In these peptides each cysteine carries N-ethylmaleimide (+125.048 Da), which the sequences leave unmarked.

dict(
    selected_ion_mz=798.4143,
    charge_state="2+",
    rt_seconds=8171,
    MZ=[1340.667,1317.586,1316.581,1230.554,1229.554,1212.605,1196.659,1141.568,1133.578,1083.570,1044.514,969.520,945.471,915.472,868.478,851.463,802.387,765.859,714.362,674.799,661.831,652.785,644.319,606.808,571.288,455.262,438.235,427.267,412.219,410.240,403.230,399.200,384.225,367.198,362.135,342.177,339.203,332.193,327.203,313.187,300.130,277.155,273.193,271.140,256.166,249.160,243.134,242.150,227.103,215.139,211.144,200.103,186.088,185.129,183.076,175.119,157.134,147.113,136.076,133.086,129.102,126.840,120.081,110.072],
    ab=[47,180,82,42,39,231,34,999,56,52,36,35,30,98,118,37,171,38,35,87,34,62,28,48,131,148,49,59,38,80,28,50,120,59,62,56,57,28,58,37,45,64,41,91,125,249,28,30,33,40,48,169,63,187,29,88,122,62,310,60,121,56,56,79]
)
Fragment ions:
ion	m/z
y1	175.119
y5	644.319
y7	802.387
y8	915.472
y9	1044.514
y10	1141.568
y10 2+	571.288
y11	1212.605
y11 2+	606.808
y12	1340.667
b2	185.129
b3	256.166
b4	384.225
b5	455.262
b9	851.463
y12-H2O 2+	661.831
b4-NH3	367.198
b5-NH3	438.235
a2	157.134
a5	427.267
internal AQ	200.103
internal EL-CO	215.139
internal PE	227.103
internal EL	243.134
internal AQA	271.140
internal LAQ	313.187
Candidate: ALAQAPELGTACVAR
ID confidence: very strong
Molecular formula: C68H114N20O22S
Bond coverage: 10 of 14
Taxon: Drosophila melanogaster
Precursor neutral mass: 1594.814 Da
Likely co-fragmented peptide: NANVLNTPPVDELAK [z=2] - y1 147.113, b2 186.088, b3 300.130, b4 399.200, y8 868.478, y9 969.520, y10 1083.570, y11 1196.659

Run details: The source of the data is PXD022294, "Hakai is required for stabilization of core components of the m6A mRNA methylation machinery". The sample was sourced from Drosophila melanogaster. Conditions of this sample: strain: S2R+; material: cells; genotype: control knockdown (lacZ dsRNA). The sample was digested using trypsin. Mass spectrometer Q Exactive Plus, fragmentation HCD.